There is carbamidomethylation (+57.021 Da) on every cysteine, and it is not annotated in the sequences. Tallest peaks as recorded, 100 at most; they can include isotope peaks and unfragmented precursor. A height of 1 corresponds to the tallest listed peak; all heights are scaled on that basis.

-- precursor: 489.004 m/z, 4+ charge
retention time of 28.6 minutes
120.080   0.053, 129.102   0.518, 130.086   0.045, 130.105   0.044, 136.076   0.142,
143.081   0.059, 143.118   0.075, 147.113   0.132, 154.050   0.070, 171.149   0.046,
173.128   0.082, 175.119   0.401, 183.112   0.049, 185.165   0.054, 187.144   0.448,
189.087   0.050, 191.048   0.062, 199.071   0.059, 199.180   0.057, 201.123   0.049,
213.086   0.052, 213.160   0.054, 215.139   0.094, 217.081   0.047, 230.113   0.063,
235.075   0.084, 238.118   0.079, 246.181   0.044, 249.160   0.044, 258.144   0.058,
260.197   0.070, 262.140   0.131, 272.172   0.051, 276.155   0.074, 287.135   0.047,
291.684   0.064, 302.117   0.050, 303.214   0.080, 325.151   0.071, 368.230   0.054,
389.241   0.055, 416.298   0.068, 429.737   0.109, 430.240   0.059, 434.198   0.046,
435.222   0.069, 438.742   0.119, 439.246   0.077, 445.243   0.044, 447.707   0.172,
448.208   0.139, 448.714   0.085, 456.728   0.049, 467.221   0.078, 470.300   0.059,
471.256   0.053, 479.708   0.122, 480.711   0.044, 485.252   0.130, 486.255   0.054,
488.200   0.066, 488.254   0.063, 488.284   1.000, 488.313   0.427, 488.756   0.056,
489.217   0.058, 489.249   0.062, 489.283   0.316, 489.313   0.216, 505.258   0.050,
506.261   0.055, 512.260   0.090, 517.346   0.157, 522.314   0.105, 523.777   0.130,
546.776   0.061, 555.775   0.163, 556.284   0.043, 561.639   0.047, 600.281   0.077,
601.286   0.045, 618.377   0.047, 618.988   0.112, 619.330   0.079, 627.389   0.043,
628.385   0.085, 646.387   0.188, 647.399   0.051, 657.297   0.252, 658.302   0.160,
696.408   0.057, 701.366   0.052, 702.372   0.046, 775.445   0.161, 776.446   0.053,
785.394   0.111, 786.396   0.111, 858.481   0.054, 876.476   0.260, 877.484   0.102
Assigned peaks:
- 175.119: y1
- 303.214: y2
- 416.298: y3
- 517.346: y4
- 646.387: y5
- 876.476: y7
- 438.742: y7^2+
- 512.260: y8^2+
- 555.775: y9^2+
- 215.139: b2
- 627.389: b6
- 429.737: y7-18^2+
- 523.777: y9-64^2+
- 546.776: y9-18^2+
- 696.408: b7-18
- 187.144: a2
- 430.240: y7-18^2+ M+1
- 439.246: y7^2+ M+1
- 877.484: y7 M+1
Leading candidate: TLKGLNSESM[Oxidation]TEETLKR (confident)
Mods: oxidation on M10
Formula: C80H141N23O31S
Monoisotopic mass: 1951.9885 Da
Share of listed intensity explained: 25%
Species: Homo sapiens
Observed mass: 1951.987 Da

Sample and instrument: Taxon: Homo sapiens. The protease used was trypsin. Dissociation method: HCD.